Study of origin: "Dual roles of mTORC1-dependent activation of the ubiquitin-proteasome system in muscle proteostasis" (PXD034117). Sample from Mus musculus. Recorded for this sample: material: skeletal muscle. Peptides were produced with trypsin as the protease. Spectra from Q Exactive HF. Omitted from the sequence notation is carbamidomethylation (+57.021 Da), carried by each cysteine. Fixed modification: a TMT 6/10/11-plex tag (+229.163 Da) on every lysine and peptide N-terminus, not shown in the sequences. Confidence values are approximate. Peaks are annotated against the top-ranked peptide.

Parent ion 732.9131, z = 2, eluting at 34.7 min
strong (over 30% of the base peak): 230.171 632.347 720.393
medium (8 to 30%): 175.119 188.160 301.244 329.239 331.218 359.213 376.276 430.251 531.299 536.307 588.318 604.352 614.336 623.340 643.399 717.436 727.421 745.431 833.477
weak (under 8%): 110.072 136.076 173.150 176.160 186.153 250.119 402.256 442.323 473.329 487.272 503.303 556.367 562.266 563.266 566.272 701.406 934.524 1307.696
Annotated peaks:
- y1, 376.28
- y2, 536.31
- y3, 623.34
- y4, 720.39
- y5, 833.48
- y6, 934.52
- b1, 359.21
- b2, 430.25
- b3, 531.30
- b4, 632.35
- b5, 745.43
- b4-H2O, 614.34
- b5-H2O, 727.42
- a1, 331.22
- a2, 402.26
- a3, 503.30
- a4, 604.35
- a5, 717.44
- whole tag, 230.17
Peptide call: EATTIPSCK (almost certain, 99%)
Formula: C57[13C]8H111N13[15N]2O20S
Theoretical neutral mass: 1463.8060 Da
Error: +3.9 ppm
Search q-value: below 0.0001
Source protein: Nascent polypeptide-associated complex subunit alpha, muscle-specific form (Naca, P70670)
Protein's organism: Mus musculus
Residues whose order the peaks leave open: none